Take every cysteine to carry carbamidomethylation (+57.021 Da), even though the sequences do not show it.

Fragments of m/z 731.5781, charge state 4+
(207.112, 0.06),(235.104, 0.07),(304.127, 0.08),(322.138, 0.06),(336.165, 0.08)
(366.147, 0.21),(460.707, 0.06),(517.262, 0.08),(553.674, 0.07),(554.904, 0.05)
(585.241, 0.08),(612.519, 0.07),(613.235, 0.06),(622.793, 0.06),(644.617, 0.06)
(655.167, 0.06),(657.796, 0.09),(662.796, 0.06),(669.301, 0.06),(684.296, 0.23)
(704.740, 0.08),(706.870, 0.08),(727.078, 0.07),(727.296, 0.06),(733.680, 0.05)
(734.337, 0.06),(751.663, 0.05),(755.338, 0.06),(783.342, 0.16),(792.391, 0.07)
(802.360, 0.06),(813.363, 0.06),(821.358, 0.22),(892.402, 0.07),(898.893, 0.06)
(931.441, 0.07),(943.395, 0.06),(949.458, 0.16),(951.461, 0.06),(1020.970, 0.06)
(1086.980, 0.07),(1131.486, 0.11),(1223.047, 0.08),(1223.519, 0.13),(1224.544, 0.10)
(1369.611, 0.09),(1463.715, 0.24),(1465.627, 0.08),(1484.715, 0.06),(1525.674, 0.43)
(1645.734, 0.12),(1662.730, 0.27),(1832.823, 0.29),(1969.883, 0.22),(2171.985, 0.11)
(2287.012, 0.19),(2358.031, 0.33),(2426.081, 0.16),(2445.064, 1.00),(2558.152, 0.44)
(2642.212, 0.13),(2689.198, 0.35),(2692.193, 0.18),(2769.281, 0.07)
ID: SFMISADMAHAVHPNYSDKHEENHR
Confidence: confident
Mods: none; Molecular formula: C124H183N39O40S2; Mass error: -3.2 ppm; Matched intensity: 60%; Backbone bonds with an ion: 15 of 24; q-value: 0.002; Observed mass: 2922.283 Da; Order taken from the database: S1-F2, A11-V12, P14-N15, Y16-D18, E21-R25
Annotated peaks: 684.30 [y5], 821.36 [y6], 949.46 [y7], 657.80 [y10 2+], 1525.67 [y12], 1662.73 [y13], 1832.82 [y15], 1969.88 [y16], 1020.97 [y17 2+], 2171.99 [y18], 2287.01 [y19], 2358.03 [y20], 2445.06 [y21], 1223.05 [y21 2+], 2558.15 [y22], 2689.20 [y23], 235.10 [b2], 366.15 [b3], 931.44 [y7-H2O], 1645.73 [y13-NH3], 207.11 [a2], 727.08 [prec-H2O 4+]

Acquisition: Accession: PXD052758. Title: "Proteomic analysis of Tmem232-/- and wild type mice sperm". Derived from Mus musculus. Experimental condition: material: sperm from caudal epididymis; time: 8 weeks old; multiplexed genotypes: Tmem232 knockout and wild type. Protease used: trypsin. Measurements were performed with timsTOF Pro as the instrument. Fragments with a clear isotope pattern were recalculated as singly charged ions.